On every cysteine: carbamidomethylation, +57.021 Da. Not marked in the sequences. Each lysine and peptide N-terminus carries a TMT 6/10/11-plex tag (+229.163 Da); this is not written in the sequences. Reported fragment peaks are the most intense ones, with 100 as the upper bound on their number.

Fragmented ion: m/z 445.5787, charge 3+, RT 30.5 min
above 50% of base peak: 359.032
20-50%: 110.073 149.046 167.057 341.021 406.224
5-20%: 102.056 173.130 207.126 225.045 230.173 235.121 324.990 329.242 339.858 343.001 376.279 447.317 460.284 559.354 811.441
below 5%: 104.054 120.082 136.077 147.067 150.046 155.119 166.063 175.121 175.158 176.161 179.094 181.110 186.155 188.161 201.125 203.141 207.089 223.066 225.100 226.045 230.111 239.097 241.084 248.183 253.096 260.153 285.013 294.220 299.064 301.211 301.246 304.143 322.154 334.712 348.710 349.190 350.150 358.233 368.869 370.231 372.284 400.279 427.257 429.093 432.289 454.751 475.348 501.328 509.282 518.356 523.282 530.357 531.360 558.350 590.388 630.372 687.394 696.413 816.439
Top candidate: VMVHDPHSLA (prob. 0.99)
Calculated mass: 1333.7015 Da; Mass error: +9.5 ppm; Bonds covered: 8 of 9; Neutral mass: 1333.714 Da
Peak identities: 104.05: Imm-M, 110.07: Imm-H, 203.14: y2, 230.17: whole tag, 301.25: a1, 304.14: int PHS-H2O, 322.15: int PHS, 329.24: b1, 348.71: b4++, 350.15: int HDP, 406.22: b5++, 432.29: a2, 454.75: b6++, 460.28: b2, 523.28: b7++, 531.36: a3, 559.35: b3, 696.41: b4, 811.44: b5

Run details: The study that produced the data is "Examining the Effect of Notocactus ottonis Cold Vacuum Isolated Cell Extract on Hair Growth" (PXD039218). The sample: organism: Mus musculus; material: skin; treatment: vehicle (propylene glycol, ethanol, water); time: 1 week; fraction: 4. The proteins had been digested by trypsin. Measured on Q Exactive (HCD).